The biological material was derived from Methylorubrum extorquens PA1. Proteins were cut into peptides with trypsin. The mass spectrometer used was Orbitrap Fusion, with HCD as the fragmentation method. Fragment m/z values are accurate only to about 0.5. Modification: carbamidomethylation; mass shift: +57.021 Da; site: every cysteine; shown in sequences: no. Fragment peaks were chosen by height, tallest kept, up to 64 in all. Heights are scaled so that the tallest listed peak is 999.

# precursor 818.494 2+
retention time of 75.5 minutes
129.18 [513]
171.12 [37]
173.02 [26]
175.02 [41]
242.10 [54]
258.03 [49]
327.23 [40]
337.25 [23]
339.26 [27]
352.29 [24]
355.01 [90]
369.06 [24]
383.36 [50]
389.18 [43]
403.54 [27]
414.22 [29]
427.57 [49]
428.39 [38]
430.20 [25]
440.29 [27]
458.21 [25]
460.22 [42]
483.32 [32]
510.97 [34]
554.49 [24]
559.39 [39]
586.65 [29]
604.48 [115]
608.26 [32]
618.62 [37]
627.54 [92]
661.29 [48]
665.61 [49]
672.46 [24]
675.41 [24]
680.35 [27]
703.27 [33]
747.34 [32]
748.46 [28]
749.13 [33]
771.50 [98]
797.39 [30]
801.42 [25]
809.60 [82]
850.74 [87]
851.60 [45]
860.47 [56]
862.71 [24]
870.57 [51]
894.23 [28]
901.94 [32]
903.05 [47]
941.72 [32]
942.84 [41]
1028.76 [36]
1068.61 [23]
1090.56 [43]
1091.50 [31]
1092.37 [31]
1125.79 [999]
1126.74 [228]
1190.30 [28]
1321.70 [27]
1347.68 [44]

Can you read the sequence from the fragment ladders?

The 2+ precursor at m/z 818.494 corresponds to a neutral mass of 1634.973 Da.

The y ladder begins at 19.018 (water plus a proton) and is read from the C-terminus:
y1 175.02: +156.00 = R
y3 389.18: +214.16 = possibly D + V, or L/I + T (order not shown)
y4 460.22: +71.04 = A
y5 559.39: +99.17 = V
y6 672.46: +113.07 = L/I
y7 771.50: +99.04 = V
y8 870.57: +99.07 = V
y9 941.72: +71.15 = A
y10 1028.76: +87.04 = S
y11 1125.79: +97.03 = P
The whole peptide (MH+) lies 510.19 above the last y ion, matching an open gap

b ions: N-terminus first, starting mass one proton (1.007):
b 383.36: +382.35 = an open gap
b 608.26: +224.90 = possibly K/Q + P (order not shown)

Joining the ladders at b 383.36 and y 1125.79: 127.84 = K/Q

So far the sequence reads <382.35>(K/Q)PSAVVLVA<214.16>R, with masses in place of the unread parts. L = Leu or Ile.

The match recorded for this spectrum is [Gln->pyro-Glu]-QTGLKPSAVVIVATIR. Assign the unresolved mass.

382.35 Da is [Gln->pyro-Glu]-QTGL, whose residues add up to 382.185.
214.16 Da is TI, whose residues add up to 214.132.
Whole peptide: calculated 1634.972 Da, measured 1634.973.

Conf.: almost certain, 99%
What each peak is:
- y11, 1125.79
- y11 isotope, 1126.74
- y7, 771.50
- y12++, 627.54
- a4, 355.01
- parent-H2O++, 809.60
- a3, 242.10
- y8, 870.57
- b4, 383.36
- y3, 389.18
- y4, 460.22
- y1, 175.02
- y5, 559.39
- y10, 1028.76
- a5, 483.32
- b6, 608.26
- y9, 941.72
- y6, 672.46